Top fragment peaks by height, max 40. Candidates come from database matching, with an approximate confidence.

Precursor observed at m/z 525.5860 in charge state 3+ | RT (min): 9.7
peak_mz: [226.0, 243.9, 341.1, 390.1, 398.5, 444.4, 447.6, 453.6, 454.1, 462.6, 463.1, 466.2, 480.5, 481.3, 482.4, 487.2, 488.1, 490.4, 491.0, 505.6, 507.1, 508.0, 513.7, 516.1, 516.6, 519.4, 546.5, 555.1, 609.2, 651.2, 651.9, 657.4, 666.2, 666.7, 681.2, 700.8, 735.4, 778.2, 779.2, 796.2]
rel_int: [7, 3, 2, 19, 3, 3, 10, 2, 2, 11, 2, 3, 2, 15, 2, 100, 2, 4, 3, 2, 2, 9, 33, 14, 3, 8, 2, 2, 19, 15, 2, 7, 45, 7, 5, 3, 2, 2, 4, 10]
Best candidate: DKNWHDKGQQYR
Probability: 99%
PTMs: none
Molecular formula: C68H99N23O21
Monoisotopic mass: 1573.7386 Da
Bonds covered: 10 of 11
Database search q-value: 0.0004
Species: Homo sapiens
Observed mass: 1573.736 Da
Residues whose order the peaks leave open: Q10-Y11
Fragment assignments: 466.2: y3 | 651.2: y5 | 447.6: y7²⁺ | 516.6: y8²⁺ | 609.2: y9²⁺ | 666.2: y10²⁺ | 487.2: y11³⁺ | 243.9: b2 | 681.2: b5 | 796.2: b6 | 398.5: b6²⁺ | 462.6: b7²⁺ | 491.0: b8²⁺ | 700.8: b11²⁺ | 507.1: y8-H2O²⁺ | 226.0: b2-H2O | 453.6: b7-H2O²⁺

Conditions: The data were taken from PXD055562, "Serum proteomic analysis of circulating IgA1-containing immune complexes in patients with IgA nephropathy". The sample is from Homo sapiens. Enzyme used for proteolysis: trypsin. Data acquired on LTQ Orbitrap Velos. Fragment tolerance: 0.5 m/z.